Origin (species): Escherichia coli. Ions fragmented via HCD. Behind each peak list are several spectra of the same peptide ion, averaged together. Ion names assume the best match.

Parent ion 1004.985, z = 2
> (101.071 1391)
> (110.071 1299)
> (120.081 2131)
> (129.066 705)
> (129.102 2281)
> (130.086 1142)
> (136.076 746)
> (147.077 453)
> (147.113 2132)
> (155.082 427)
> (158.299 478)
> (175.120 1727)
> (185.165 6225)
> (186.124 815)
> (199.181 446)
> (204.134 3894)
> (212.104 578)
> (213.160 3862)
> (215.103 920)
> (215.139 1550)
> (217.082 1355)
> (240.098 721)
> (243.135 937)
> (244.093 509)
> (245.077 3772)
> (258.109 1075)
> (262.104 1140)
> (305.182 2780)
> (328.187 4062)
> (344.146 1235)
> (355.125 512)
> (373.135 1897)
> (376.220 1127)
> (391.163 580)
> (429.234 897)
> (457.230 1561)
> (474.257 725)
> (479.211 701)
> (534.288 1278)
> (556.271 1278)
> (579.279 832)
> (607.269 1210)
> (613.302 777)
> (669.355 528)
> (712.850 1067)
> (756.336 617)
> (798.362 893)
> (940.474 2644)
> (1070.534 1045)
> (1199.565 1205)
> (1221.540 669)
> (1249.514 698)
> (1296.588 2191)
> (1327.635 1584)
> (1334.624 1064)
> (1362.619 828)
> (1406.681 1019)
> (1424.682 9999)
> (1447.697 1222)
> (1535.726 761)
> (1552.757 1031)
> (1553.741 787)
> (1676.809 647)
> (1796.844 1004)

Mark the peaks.
imm(Q) (101.071), GA internal (129.066), y1-H2O (129.102), y1-NH3 (130.086), y1 (147.113), PG internal (155.082), a2 (185.165), y2-H2O (186.124), y2 (204.134), b2 (213.160), VD internal (215.103), DE-CO internal (217.082), EQ-H2O internal (240.098), DE internal (245.077), EQ internal (258.109), y3 (305.182), b3 (328.187), VDE internal (344.146), DEQ-H2O internal (355.125), DEQ internal (373.135), y4 (376.220), a4 (429.234), b4 (457.230), y6 (534.288), y14²⁺ (712.850), y11 (1199.565), b11 (1249.514), y13 (1327.635), y14-H2O (1406.681), y14 (1424.682), y15-NH3 (1535.726)

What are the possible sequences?
IVDEQPGAEC(cam)QLIGTATGK plus a sodium ion in place of a proton (+21.982 Da), site not determined
Assignment confidence: secure, 99%